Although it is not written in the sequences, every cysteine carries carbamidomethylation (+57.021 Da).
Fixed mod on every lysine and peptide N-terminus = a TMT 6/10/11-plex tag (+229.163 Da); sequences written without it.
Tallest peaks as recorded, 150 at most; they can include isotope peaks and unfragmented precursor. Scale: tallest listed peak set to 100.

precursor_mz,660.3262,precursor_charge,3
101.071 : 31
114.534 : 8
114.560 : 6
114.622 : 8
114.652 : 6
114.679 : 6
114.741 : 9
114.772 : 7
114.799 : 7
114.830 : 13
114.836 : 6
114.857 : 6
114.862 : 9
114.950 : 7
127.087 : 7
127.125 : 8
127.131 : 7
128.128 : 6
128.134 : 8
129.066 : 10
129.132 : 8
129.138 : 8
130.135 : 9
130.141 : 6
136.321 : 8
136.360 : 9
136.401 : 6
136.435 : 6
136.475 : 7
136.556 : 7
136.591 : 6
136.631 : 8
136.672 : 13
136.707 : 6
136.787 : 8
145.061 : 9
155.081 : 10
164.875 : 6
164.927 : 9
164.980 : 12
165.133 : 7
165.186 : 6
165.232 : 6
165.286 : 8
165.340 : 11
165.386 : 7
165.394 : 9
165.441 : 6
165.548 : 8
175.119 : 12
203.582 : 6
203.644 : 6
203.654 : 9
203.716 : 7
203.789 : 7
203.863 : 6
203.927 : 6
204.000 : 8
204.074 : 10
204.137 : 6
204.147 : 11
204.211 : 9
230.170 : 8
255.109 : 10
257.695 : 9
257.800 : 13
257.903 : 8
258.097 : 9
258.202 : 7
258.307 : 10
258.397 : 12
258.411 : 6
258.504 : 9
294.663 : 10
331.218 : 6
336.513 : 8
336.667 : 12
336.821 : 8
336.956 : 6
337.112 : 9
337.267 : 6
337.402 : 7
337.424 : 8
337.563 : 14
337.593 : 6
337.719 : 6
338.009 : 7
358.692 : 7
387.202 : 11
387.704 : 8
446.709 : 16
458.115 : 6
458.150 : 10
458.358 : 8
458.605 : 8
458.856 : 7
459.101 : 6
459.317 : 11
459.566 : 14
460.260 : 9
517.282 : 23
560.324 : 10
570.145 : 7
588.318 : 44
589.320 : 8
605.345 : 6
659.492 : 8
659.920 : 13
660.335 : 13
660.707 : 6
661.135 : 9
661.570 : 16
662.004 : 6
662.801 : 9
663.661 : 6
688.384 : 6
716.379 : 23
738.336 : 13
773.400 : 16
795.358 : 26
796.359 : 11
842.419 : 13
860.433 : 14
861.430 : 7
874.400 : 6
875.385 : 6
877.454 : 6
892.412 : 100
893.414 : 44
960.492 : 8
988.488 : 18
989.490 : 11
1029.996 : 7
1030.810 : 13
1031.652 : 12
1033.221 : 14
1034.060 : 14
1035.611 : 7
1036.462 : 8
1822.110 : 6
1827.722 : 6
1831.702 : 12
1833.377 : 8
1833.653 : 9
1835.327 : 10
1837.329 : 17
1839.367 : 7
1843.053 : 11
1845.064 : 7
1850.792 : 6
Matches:
- TEGAQGSQVPGSSSNSTR - 99%
Mods: only the fixed ones
Chemical formula: C75[13C]4H132N25[15N]O33
Monoisotopic mass: 1977.9555 Da
Mass error: +0.7 ppm
Intensity explained: 36%
Backbone bonds with an ion: 12 of 17
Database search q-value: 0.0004
Protein's organism: Mus musculus
Observed mass: 1977.957 Da
Order taken from the database: S12-T17
Peaks accounted for: Imm-Q 101.071, reporter 127.125, reporter 127.131, reporter 128.128, reporter 128.134, reporter 129.132, reporter 129.138, reporter 130.135, reporter 130.141, y1 175.119, whole tag 230.170, b1 331.218, y9^2 446.709, b2 460.260, b3 517.282, a4 560.324, b4 588.318, b4 13C 589.320, a5 688.384, b5 716.379, y7 738.336, b6 773.400, y8 795.358, y8 13C 796.359, b7-H2O 842.419, b7 860.433, b7 13C 861.430, y9-H2O 874.400, y9-NH3 875.385, y9 892.412, y9 13C 893.414, a8 960.492, b8 988.488, b8 13C 989.490

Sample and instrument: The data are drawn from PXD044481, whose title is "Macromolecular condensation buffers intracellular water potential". Material from Mus musculus was analysed. Sample conditions: material: primary lung fibroblasts; tmt channels: control, hypoosmotic, hyperosmotic, low temperature, high temperature (duplicates) mixed in one run. The protease used was trypsin. Spectra were recorded on Q Exactive using HCD fragmentation.